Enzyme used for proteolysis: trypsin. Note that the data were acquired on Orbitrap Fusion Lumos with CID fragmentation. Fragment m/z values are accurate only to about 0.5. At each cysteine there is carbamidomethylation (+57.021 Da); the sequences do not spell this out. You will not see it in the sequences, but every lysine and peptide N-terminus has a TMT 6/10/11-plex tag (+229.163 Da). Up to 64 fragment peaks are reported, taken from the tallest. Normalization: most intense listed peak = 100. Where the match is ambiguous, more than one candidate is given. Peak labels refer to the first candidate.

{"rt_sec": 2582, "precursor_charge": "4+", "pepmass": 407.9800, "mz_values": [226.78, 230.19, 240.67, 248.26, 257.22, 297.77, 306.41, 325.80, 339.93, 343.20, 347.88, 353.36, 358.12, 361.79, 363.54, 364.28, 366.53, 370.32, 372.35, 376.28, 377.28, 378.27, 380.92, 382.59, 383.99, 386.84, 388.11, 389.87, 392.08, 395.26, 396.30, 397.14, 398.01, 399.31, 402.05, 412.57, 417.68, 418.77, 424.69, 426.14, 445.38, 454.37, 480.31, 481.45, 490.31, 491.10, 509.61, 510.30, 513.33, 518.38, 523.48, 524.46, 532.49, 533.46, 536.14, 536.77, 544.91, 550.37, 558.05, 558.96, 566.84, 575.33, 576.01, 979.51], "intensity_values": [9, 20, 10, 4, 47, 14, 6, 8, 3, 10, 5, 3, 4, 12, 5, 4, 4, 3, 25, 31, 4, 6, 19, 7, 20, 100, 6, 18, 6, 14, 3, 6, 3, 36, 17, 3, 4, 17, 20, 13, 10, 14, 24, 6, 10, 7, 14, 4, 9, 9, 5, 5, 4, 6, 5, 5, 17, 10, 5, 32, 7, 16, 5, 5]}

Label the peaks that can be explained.
376.28: y1 +K
513.33: y2 +H
257.22: y2^2
325.80: y3^2 +H
389.87: y4^2 +Q
454.37: y5^2 +E
518.38: y6^2 +Q
575.33: y7^2 +N
383.99: y7^3
343.20: b1 +I
480.31: b2 +H
240.67: b2^2
297.77: b3^2 +N
361.79: b4^2 +Q
426.14: b5^2 +E
979.51: b6 +Q
490.31: b6^2
558.96: b7^2 +H
418.77: b8^3 +H
445.38: y5-H2O^2
377.28: y1 isotope
481.45: b2 isotope

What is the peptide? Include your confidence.
IHNQEQHHK (prob. 99%)

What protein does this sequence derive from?
Procollagen-lysine,2-oxoglutarate 5-dioxygenase 1 (Plod1, Q63321), residues 323 to 331.

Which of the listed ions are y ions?
y1, y2, y3, y4, y5, y6 and y7.

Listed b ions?
b1, b2, b3, b4, b5, b6, b7 and b8.